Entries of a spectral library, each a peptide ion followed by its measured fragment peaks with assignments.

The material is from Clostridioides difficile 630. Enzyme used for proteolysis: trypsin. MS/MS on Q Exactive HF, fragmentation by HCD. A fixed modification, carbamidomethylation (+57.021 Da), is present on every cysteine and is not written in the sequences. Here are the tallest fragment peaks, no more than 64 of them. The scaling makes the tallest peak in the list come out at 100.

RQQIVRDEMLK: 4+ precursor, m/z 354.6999
101.071 9 Imm-Q
103.076 15
104.053 15 Imm-M
112.087 13 Imm-R-NH3
116.071 36
120.081 54
120.577 15
129.066 13
129.102 97 y1-H2O
130.087 84 y1-NH3
136.076 26
143.081 24
147.113 100 y1
157.110 32
157.134 88
161.092 25
173.129 27
185.128 9
187.144 10
189.088 16
197.128 15
210.143 14
226.119 11
231.098 34
232.634 32
239.150 10
240.146 11
241.148 12
246.181 13
251.103 12
257.172 12 a2
260.197 25 y2
261.156 37
268.140 26 b2-NH3
279.098 28
285.010 87
285.167 49 b2
302.194 59
346.193 12
371.203 14 internal VRD
385.230 22 a3
396.200 69
408.225 47
409.245 9
413.225 62 b3
445.743 76 y7++
472.254 11
492.259 8
496.251 12
500.246 36 internal VRDE
502.284 17 y8++
506.273 12
507.278 29
521.309 52
524.272 61
543.287 8
560.321 11
603.292 12
613.329 13
631.287 48
637.353 9
716.378 33
744.373 44
745.366 15
Assignment confidence: near certain

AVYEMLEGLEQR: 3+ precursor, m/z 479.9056
102.055 30 Imm-E
102.247 7
104.053 9 Imm-M
120.081 10
129.102 67
136.076 72 Imm-Y
143.118 78 a2
147.113 11
171.077 7
171.113 16 b2
175.119 30 y1
186.124 9
243.133 7 internal LE
265.118 14 internal YE-CO
293.114 61 internal YE
303.178 65 y2
305.985 31
326.540 8
334.177 10 b3
372.450 8
414.207 10 y3-H2O
424.156 11 internal YEM
432.221 65 y3
463.218 31 b4
487.145 8
602.326 100 y5
682.990 8
713.366 16 y6-H2O
731.362 54 y6
732.375 9
801.464 9
844.450 16 y7
975.505 16 y8
1062.929 8
Assignment confidence: near certain

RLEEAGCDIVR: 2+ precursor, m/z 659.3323
103.486 3
112.087 8 Imm-R-NH3
115.087 8
129.103 28
136.076 10
142.098 3
147.113 7
157.108 11 y1-H2O
158.093 13 y1-NH3
164.826 14
164.844 8
164.953 3
175.119 84 y1
183.149 14
211.289 10
215.139 3
224.176 3
225.171 9
257.160 13 y2-NH3
258.107 3 internal EAG
264.086 3
270.192 2 b2
275.169 3
315.131 3
323.244 8
333.085 3 internal GCD
341.255 9
357.187 4
374.213 17
386.160 2
386.210 3
387.272 66 y3
399.236 13 b3
414.201 3
423.190 3
466.201 4 b8++
528.277 9 b4
546.278 11
599.319 7 b5
613.832 4
616.369 6
631.369 35
641.341 7
642.320 40
650.328 9 parent-H2O++
650.820 100 parent-NH3++
719.352 4 y6
790.385 19 y7
816.373 4 b7
859.402 3
914.366 18 b8-NH3
919.425 15 y8
931.395 97 b8
931.611 3
975.527 9
976.534 32
1027.450 3 b9-NH3
1044.482 23 b9
1048.470 13 y9
1075.589 3
1115.544 15
1143.547 17 b10
1161.569 15 y10
1258.611 11
Assignment confidence: near certain

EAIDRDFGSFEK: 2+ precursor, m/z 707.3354
102.055 22 a1
120.081 100 Imm-F
129.103 72 y1-H2O
130.076 3
130.087 70 y1-NH3
136.076 3
147.113 79 y1
155.081 11
173.092 20 a2
183.077 7 b2-H2O
201.087 19 b2
207.113 4
240.134 17
249.123 4 internal FE-CO
258.145 59 y2-H2O
276.155 30 y2
277.119 7 internal FE
294.181 13
300.156 12 internal AID
305.980 10
386.248 7
423.224 18 y3
464.288 4
465.290 9
493.241 14 y8++
510.258 9 y4
567.282 11 y5
585.300 4 b5
603.313 3
607.296 4 y10++
642.817 9 y11++
682.318 12 b6-H2O
689.330 8
689.821 8
698.332 39 parent-H2O++
698.833 40 parent-H2O++ isotope
700.328 34 b6
714.349 18 y6
829.379 10 y7
839.368 4
847.397 9 b7
886.402 10 b8-H2O
904.414 18 b8
945.444 8
955.427 11
963.457 8 a9
973.439 39 b9-H2O
985.470 8 y8
991.448 53 b9
1048.406 7
1083.480 8 y9-NH3
1092.509 16
1100.499 11 y9
1110.524 40 a10
1120.516 16 b10-H2O
1121.501 9 b10-NH3
1138.519 47 b10
1213.585 8 y10
1221.557 11
1239.561 34 a11
1249.542 18 b11-H2O
1267.562 55 b11
1284.598 4
1285.571 10
Assignment confidence: near certain